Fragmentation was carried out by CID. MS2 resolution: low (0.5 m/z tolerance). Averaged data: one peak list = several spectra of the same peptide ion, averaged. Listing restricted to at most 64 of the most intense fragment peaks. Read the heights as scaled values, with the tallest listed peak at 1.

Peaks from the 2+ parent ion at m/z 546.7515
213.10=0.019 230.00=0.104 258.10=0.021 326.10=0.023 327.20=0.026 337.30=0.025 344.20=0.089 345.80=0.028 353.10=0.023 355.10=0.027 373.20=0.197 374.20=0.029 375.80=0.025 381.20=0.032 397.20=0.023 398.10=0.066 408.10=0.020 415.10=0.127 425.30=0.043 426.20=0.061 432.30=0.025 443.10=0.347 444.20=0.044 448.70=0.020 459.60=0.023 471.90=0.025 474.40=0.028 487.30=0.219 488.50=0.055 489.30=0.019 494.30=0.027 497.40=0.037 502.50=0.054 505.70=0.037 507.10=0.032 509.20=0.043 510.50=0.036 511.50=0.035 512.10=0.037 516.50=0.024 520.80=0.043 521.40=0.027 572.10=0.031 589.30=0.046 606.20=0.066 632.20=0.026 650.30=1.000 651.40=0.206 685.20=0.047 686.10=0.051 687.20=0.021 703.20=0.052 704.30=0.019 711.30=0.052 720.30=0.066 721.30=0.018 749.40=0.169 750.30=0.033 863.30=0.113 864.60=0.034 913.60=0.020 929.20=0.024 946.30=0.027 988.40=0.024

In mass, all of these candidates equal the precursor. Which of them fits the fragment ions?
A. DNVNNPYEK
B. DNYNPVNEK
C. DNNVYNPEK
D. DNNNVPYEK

Pick C, DNNVYNPEK. b and y ion matches: 8 for A, 7 for B, 14 for C and 7 for D.

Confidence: 99%
Fragment annotation:
213.10	b2-NH3
230.00	b2
258.10	y2-H2O
326.10	b3-H2O
327.20	b3-NH3
344.20	b3
355.10	y3-H2O
373.20	y3
374.20	y3 isotope
415.10	a4
425.30	b4-H2O
426.20	b4-NH3
443.10	b4
444.20	b4 isotope
487.30	y4
589.30	b5-NH3
606.20	b5
632.20	y5-H2O
650.30	y5
651.40	y5 isotope
703.20	b6-NH3
704.30	b6-NH3 isotope
720.30	b6
721.30	b6 isotope
749.40	y6
750.30	y6 isotope
863.30	y7
946.30	b8